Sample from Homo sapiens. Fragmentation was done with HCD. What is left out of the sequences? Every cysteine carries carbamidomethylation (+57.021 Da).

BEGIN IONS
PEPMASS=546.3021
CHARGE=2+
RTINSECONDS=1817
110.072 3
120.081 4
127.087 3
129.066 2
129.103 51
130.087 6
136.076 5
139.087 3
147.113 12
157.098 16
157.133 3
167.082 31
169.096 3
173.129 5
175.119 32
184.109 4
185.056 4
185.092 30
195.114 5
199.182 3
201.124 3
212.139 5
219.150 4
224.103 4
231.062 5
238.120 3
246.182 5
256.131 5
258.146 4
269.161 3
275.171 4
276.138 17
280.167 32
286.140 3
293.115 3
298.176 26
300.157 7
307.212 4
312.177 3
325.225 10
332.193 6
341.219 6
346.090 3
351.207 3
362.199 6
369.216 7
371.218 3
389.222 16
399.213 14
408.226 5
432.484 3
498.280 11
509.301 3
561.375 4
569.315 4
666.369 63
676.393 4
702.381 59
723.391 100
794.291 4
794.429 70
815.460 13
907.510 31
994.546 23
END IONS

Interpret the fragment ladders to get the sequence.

Taking the precursor at m/z 546.3021 with its charge of 2+, we get a neutral mass of 1090.590 Da.

Reading from the C-terminal end, the y series starts at water plus a proton (19.018):
y1 175.119: +156.101 = R
y2 312.177: +137.058 = H
y3 399.213: +87.036 = S
y4 498.280: +99.067 = V
y5 569.315: +71.035 = A
y6 666.369: +97.054 = P
y7 723.391: +57.022 = G
y8 794.429: +71.038 = A
y9 907.510: +113.081 = L/I
y10 994.546: +87.036 = S
Step from the final y ion to the whole peptide (MH+): 97.05 = P

For the b series, read from the N-terminus and start from a proton (1.007):
b2 185.092: +184.085 = a gap consistent with P + S
b3 298.176: +113.084 = L/I
b4 369.216: +71.040 = A

Peptide: PSLAGPAVSHR | calculated mass: 1090.588 Da. The mass differences alone cannot distinguish L from I.

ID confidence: 99%
Labelled peaks: y7 (723.391), y8 (794.429), y6 (666.369), y1 (175.119), b3-H2O (280.167), y9 (907.510), b2-H2O (167.082), b2 (185.092), b3 (298.176), y10 (994.546), a2 (157.098), y3 (399.213), y4 (498.280), b4 (369.216), y7++ (362.199), a4 (341.219), b5-H2O (408.226), int(SL-CO) (173.129), y5 (569.315), int(AVS) (258.146), int(SL) (201.124), y2 (312.177), H immonium (110.072), b4-H2O (351.207), int(PA) (169.096), int(AG) (129.066)